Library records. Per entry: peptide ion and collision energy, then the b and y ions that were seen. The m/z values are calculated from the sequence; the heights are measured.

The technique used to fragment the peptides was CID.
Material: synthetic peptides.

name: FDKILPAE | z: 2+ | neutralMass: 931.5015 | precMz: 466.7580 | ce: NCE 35
# m/z	Relative intensity	Annotation
148.060	90	y1+
219.098	70	y2+
263.103	60	b2+
316.150	1000	y3+
357.713	20	b6++
391.198	40	b3+
393.231	70	b7++
429.234	110	y4+
504.282	110	b4+
542.318	20	y5+
617.366	990	b5+
670.413	140	y6+
714.419	60	b6+
785.440	340	y7+
//

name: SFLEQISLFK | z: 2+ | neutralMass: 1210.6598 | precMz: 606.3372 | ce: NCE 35
# m/z	Relative intensity	Annotation
235.108	310	b2+
294.181	230	y2+
348.192	270	b3+
407.265	250	y3+
477.234	180	b4+
489.287	330	y8++
494.297	720	y4+
562.821	120	y9++
718.377	450	b6+
735.440	280	y6+
805.409	150	b7+
864.483	740	y7+
918.493	160	b8+
977.567	1000	y8+
1065.562	200	b9+
//

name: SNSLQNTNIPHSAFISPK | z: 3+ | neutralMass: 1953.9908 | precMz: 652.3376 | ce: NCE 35
# m/z	Relative intensity	Annotation
202.082	90	b2+
244.166	20	y2+
289.114	80	b3+
331.198	20	y3+
402.198	60	b4+
443.743	60	y8++
444.282	40	y4+
492.269	430	y9++
530.257	60	b5+
548.811	140	y10++
591.350	30	y5+
603.797	40	b11++
605.833	80	y11++
644.300	90	b6+
656.356	30	y12++
662.387	10	y6+
713.378	740	y13++
745.348	20	b7+
749.419	40	y7+
777.407	1000	y14++
833.949	600	y15++
856.424	10	b16++
859.390	30	b8+
877.465	1000	y16++
886.478	20	y8+
934.487	20	y17++
972.474	50	b9+
983.531	170	y9+
//

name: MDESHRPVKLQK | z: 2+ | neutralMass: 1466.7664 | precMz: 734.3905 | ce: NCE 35
# m/z	Relative intensity	Annotation
275.171	29	y2+
388.255	129	y3+
503.319	43	y8++
516.350	71	y4+
540.766	43	b9++
546.835	357	y9++
597.308	129	b10++
600.208	57	b5+
611.357	1000	y10++
661.338	800	b11++
668.870	71	y11++
712.472	314	y6+
756.309	257	b6+
868.573	100	y7+
952.431	129	b8+
1005.632	29	y8+
1080.526	243	b9+
1092.664	14	y9+
1193.609	200	b10+
1321.668	14	b11+
//

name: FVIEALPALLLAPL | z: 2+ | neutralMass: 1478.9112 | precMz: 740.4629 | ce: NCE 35
# m/z	Relative intensity	Annotation
229.155	20	y2+
300.192	20	y3+
413.276	290	y4+
489.271	20	b4+
526.360	130	y5+
560.308	520	b5+
639.444	860	y6+
673.392	50	b6+
710.481	20	y7+
807.534	50	y8+
841.482	1000	b8+
920.618	950	y9+
954.566	240	b9+
1067.650	410	b10+
1251.771	30	b12+
1348.824	10	b13+
//

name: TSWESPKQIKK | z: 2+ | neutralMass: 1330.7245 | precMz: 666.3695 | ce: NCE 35
# m/z	Relative intensity	Annotation
189.087	10	b2+
275.208	160	y2+
371.253	10	y6++
375.166	50	b3+
388.292	120	y3+
408.698	20	b7++
414.769	70	y7++
479.290	50	y8++
504.209	200	b4+
516.350	140	y4+
529.269	70	b9++
572.330	1000	y9++
591.241	110	b5+
593.317	110	b10++
615.846	370	y10++
644.445	870	y5+
688.294	20	b6+
741.498	600	y6+
816.389	90	b7+
828.530	840	y7+
944.447	170	b8+
957.573	390	y8+
1057.531	620	b9+
1143.652	50	y9+
1185.626	380	b10+
//

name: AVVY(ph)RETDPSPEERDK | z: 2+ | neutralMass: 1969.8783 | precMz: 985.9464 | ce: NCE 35
# m/z	Relative intensity	Annotation
513.211	10	b4+
547.283	30	y4+
669.312	10	b5+
773.379	10	y6+
798.355	10	b6+
855.380	20	b14++
899.402	10	b7+
912.894	280	b15++
957.464	790	y8+
1014.429	1000	b8+
1198.514	10	b10+
1424.609	20	b12+
1553.652	10	b13+
//

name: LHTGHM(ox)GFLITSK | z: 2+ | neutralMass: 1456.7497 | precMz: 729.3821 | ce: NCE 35
# m/z	Relative intensity	Annotation
234.145	175	y2+
251.150	433	b2+
335.193	309	y3+
347.160	21	b6++
352.198	144	b3+
383.229	124	y7++
409.219	31	b4+
448.277	144	y4+
449.205	21	b8++
505.747	72	b9++
525.276	134	y9++
546.278	124	b5+
553.787	93	y10++
561.361	144	y5+
562.289	155	b10++
604.311	619	y11++
612.813	62	b11++
656.329	103	b12++
672.840	392	y12++
693.314	175	b6+
708.429	21	y6+
750.335	21	b7+
765.451	155	y7+
897.404	93	b8+
912.486	217	y8+
1010.488	175	b9+
1049.545	134	y9+
1106.566	516	y10+
1123.572	516	b10+
1207.614	1000	y11+
1224.619	113	b11+
1311.651	103	b12+
//